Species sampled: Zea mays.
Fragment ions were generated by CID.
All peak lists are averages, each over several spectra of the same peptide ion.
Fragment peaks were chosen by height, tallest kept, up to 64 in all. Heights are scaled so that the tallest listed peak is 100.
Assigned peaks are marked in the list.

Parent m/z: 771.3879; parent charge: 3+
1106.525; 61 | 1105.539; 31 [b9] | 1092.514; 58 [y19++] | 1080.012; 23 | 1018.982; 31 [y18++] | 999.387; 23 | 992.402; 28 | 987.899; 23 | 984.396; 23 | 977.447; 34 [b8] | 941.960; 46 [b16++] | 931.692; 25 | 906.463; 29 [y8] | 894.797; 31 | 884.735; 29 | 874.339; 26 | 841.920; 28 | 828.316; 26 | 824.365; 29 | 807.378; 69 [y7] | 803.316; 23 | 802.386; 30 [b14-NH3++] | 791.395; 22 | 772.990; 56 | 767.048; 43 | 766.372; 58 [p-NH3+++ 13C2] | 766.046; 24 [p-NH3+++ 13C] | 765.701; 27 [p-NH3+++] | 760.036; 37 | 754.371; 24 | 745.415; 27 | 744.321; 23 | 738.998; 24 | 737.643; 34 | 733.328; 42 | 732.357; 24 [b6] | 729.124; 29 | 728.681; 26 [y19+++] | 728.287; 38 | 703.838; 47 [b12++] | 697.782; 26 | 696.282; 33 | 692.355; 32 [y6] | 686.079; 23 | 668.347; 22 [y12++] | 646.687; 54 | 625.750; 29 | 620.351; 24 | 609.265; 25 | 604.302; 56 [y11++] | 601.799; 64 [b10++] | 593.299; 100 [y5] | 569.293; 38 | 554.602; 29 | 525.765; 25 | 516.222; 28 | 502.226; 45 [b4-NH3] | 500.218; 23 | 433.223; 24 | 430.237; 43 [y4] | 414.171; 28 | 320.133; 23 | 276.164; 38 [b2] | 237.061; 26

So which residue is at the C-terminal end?
R (arginine).

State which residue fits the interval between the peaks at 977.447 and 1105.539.
Measured gap 128.092 versus residue mass 128.095: a match to lysine (K).

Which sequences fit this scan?
KFNENVMNKPGFVDVYPASR
Conf.: 99%
Lower-ranked matches: n/a